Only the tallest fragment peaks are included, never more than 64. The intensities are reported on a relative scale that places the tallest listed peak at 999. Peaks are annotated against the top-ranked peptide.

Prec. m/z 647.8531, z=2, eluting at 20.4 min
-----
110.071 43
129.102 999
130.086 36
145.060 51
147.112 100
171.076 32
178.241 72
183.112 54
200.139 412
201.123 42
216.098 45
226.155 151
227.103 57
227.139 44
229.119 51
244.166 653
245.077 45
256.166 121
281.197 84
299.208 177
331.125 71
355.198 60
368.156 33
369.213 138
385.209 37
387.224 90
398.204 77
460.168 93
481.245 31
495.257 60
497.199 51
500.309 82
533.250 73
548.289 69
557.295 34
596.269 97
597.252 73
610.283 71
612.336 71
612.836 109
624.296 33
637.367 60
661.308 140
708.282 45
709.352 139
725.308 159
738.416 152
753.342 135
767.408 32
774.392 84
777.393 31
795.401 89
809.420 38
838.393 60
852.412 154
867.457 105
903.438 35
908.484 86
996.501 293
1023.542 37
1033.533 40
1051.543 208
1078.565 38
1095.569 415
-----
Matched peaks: 147.112: y1 | 244.166: y2 | 387.224: y3 | 500.309: y4 | 637.367: y5 | 738.416: y6 | 867.457: y7 | 996.501: y8 | 1095.569: y9 | 548.289: y9++ | 612.336: y10++ | 200.139: b2 | 299.208: b3 | 557.295: b5 | 795.401: b7 | 398.204: b7++ | 908.484: b8 | 1051.543: b9 | 129.102: y1-H2O | 130.086: y1-NH3 | 226.155: y2-H2O | 227.139: y2-NH3 | 369.213: y3-H2O | 183.112: b2-NH3 | 281.197: b3-H2O | 777.393: b7-H2O | 1033.533: b9-H2O | 767.408: a7 | 1023.542: a9 | 201.123: int. VE-CO | 229.119: int. VE | 368.156: int. ETH | 495.257: int. THIE[Methyl] | 497.199: int. EETH | 110.071: imm. H
What it could be:
1. AKVEETHIE[Methyl]PK - 0.90
Modifications: methylation on E9 | Chemical formula: C57H95N15O19 | Theoretical neutral mass: 1293.6929 Da | Precursor error: -0.9 ppm | Explained intensity: 70% | Cleavages seen: 10 of 10 | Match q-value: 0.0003 | Observed mass: 1293.692 Da | Residues the ladder does not order: none

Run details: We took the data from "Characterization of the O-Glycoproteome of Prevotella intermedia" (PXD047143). The sample was taken from Prevotella intermedia ATCC 25611 = DSM 20706. Conditions of this sample: strain: ATCC 25611. Digestion of the proteins employed trypsin. The peptide ions were fragmented by HCD; the mass spectrometer was Orbitrap Fusion Lumos.